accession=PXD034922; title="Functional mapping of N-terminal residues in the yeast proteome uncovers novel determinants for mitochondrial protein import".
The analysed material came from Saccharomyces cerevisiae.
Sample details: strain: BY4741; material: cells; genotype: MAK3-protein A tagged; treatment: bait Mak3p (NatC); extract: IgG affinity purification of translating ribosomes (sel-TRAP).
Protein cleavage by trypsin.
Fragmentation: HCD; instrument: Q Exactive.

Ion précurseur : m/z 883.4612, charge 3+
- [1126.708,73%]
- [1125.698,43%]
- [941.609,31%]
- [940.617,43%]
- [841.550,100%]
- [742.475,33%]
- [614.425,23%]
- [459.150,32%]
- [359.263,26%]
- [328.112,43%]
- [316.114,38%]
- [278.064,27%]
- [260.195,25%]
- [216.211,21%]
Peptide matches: {"IDEAVAFGVPDDMYGQVVQAAIVLK": "90%"}
Modified residues: none
Calculated mass: 2647.3567 Da
Precursor error: +1.9 ppm
Explained intensity: 73%
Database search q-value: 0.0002
Stretches of unproven order: I1-Y14, G15-Q16, A20-I22, L24-K25
Ion assignments:
260.20	y2
316.11	int. DEA
328.11	int. PDD
359.26	y3
459.15	int. PDDM
614.43	y6
742.48	y7
841.55	y8
940.62	y9
1125.70	y11